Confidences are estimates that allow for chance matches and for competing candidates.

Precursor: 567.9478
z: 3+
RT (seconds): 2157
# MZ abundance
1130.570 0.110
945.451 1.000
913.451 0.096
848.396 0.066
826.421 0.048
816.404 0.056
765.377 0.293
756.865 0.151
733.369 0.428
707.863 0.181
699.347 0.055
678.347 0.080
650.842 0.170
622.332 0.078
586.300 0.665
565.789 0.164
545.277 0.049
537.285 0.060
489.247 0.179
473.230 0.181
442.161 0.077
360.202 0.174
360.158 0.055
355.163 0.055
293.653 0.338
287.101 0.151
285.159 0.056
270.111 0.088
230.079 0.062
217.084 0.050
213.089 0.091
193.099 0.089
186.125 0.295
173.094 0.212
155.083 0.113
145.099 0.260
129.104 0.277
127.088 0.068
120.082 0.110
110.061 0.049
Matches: {"ATDNGLGKPDFPEANR": "99%"}
Precursor mass error: +5.7 ppm | Matched intensity: 86% | Backbone bonds with an ion: 11 of 15 | From protein: Potassium voltage-gated channel subfamily A member 6 (KCNA6, P17658) | Location: 491-506 | Protein's organism: Homo sapiens | Observed mass: 1700.822 Da | Residues whose order the peaks leave open: A1-T2, G7-K8, A14-R16
Fragment assignments: 120.082: immonium F, 145.099: a2, 155.083: b2-H2O, 173.094: b2, 186.125: internal GK, 213.089: internal PD, 217.084: internal TD, 230.079: internal DN, 270.111: b3-H2O, 285.159: internal NGL, 287.101: internal DNG, 293.653: y5++, 360.158: internal PDF, 360.202: y3, 442.161: b5-NH3, 473.230: y8++, 489.247: y4, 565.789: y10++, 586.300: y5, 622.332: y11++, 650.842: y12++, 699.347: y13-NH3++, 707.863: y13++, 733.369: y6, 756.865: y14-NH3++, 765.377: y14++, 848.396: y7, 945.451: y8, 1130.570: y10

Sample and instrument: Sample from Homo sapiens. Digestion protease: trypsin. Fragment ions were generated by HCD.